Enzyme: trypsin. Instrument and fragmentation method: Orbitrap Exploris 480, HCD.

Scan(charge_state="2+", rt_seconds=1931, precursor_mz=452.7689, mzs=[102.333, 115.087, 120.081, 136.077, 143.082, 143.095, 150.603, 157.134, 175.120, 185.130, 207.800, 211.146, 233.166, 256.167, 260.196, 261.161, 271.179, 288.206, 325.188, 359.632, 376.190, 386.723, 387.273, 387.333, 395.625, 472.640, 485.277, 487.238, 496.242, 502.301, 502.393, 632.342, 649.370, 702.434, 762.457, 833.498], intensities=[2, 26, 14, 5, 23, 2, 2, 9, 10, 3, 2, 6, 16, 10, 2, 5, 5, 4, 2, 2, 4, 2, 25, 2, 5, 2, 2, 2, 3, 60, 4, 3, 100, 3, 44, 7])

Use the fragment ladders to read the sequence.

The precursor at m/z 452.7689, charge 2+, has a neutral mass of 903.523 Da.

The y-ion series, read from the C-terminus, with a start of 19.018 (water plus a proton):
y1 175.120: +156.102 = R
y2 288.206: +113.086 = L/I
y3 387.273: +99.067 = V
y4 502.301: +115.028 = D
y5 649.370: +147.069 = F
y6 762.457: +113.087 = L/I
y7 833.498: +71.041 = A
The last y ion falls 71.03 short of MH+, which corresponds to A

b ladder (N-terminus first), start = proton (1.007):
b2 143.082: +142.075 = perhaps A + A
b3 256.167: +113.085 = L/I

Assigned peptide AALFDVLR, theoretical mass 903.518 Da. Note that the steps do not separate L from I.

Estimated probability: 0.99
Peak assignments: 649.370 = y5, 502.301 = y4, 762.457 = y6, 115.087 = a2, 387.273 = y3, 143.082 = b2, 233.166 = int(LF-CO), 120.081 = immonium F, 256.167 = b3, 175.120 = y1, 157.134 = int(AL-CO), 833.498 = y7, 261.161 = int(LF), 271.179 = y2-NH3, 288.206 = y2, 376.190 = int(LFD), 185.130 = int(AL), 632.342 = y5-NH3, 485.277 = y4-NH3, 325.188 = y5 2+